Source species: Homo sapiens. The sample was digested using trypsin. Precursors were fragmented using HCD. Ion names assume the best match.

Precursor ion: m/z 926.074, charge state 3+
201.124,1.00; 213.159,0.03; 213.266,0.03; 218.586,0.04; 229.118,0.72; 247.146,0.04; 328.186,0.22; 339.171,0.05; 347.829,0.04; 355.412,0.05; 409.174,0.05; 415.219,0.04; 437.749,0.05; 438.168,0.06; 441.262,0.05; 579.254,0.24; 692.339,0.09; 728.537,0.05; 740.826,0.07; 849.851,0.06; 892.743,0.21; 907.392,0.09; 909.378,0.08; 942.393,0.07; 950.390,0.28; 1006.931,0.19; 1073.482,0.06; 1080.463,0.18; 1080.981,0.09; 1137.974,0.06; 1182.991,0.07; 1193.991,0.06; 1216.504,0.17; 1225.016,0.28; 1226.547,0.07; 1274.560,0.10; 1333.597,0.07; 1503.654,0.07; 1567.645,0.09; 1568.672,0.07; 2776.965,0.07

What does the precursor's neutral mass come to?
The value is 2775.200 Da, the product of (m/z − 1.00728) and 3.

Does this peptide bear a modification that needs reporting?
Affirmative: oxidation on M13 and carbamidomethylation on C22.

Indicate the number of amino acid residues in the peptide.
24 residues in total.

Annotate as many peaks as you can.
{"a2": 201.12, "int. IV": 213.16, "b2": 229.12, "b3": 328.19, "b4": 415.22, "y5": 579.25, "y6": 692.34, "y12^2+": 740.83, "y14^2+": 849.85, "y16^2+": 950.39, "y17^2+": 1006.93, "y18^2+": 1080.46, "y19^2+": 1137.97, "y21-NH3^2+": 1216.50, "y21^2+": 1225.02, "y22^2+": 1274.56, "y11": 1333.60, "y13-CH4SO": 1503.65, "y13": 1567.65}

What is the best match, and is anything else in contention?
DIVSSDFLSNMSM(+15.99)DFQNHLGSC(+57.02)QK
Probability correct: 90%
Other contenders: DIVSSDFLSNM(+15.99)SMDFQNHLGSC(+57.02)QK (10%)
Same sequence; the site is what is uncertain.

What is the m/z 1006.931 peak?
Ion y17^2+ is the peak at m/z 1006.931: the last 17 residues (LSNMSMDFQNHLGSCQK), charge 2+.

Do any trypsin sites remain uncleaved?
Missed cleavages: none.